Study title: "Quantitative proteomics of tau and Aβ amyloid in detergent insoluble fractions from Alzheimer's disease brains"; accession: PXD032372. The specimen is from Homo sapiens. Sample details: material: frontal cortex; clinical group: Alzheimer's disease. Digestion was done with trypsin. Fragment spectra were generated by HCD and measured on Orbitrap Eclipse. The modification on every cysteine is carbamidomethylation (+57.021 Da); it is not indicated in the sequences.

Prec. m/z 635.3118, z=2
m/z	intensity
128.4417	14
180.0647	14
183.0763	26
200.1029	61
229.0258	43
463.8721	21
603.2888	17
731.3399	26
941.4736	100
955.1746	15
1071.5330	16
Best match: AQEPLQDQGQR
Confidence in the match: fairly confident, 90%
Chemical formula: C51H84N18O20; Calculated monoisotopic mass: 1268.6109 Da; Matched intensity: 65%; Cleavages seen: 4 of 10; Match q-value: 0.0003; Organism: Homo sapiens
Matched peaks: 183.0763 (b2-NH3+); 200.1029 (b2+); 603.2888 (y5+); 731.3399 (y6+); 941.4736 (y8+)